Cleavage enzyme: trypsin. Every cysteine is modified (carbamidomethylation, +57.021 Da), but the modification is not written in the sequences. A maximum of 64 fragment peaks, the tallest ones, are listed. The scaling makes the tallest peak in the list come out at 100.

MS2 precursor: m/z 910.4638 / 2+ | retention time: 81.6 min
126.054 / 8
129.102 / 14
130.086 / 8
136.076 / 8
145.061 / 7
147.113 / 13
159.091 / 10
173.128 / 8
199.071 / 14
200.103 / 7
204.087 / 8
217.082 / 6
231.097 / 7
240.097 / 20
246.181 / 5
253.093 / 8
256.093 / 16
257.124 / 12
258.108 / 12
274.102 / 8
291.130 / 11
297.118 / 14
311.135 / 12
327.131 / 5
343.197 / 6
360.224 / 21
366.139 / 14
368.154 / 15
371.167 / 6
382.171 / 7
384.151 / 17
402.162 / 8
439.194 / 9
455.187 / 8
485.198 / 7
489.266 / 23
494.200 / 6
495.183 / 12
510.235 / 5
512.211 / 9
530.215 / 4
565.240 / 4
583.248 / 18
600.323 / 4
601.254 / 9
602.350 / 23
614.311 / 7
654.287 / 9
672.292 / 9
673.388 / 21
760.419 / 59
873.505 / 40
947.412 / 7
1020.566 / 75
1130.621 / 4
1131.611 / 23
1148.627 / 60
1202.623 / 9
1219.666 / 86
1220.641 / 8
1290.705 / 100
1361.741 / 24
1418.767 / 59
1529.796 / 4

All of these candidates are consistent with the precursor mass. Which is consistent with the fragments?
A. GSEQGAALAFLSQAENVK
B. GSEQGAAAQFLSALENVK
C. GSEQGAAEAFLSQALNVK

GSEQGAAAQFLSALENVK, choice B. Matches (b and y ions) = 13 for A, 21 for B and 12 for C.

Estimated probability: 0.99
Fragment matches:
129.10,y1-H2O
130.09,y1-NH3
145.06,b2
147.11,y1
199.07,SE-H2O internal
200.10,AQ internal
217.08,SE internal
240.10,EQ-H2O internal
246.18,y2
256.09,b3-H2O
257.12,QGA internal
258.11,EQ internal
274.10,b3
343.20,y3-NH3
360.22,y3
384.15,b4-H2O
402.16,b4
489.27,y4
512.21,b6-H2O
530.22,b6
583.25,b7-H2O
601.25,b7
602.35,y5
654.29,b8-H2O
672.29,b8
673.39,y6
760.42,y7
873.51,y8
947.41,b10
1020.57,y9
1130.62,y10-H2O
1131.61,y10-NH3
1148.63,y10
1219.67,y11
1290.71,y12
1361.74,y13
1418.77,y14
1529.80,y15-NH3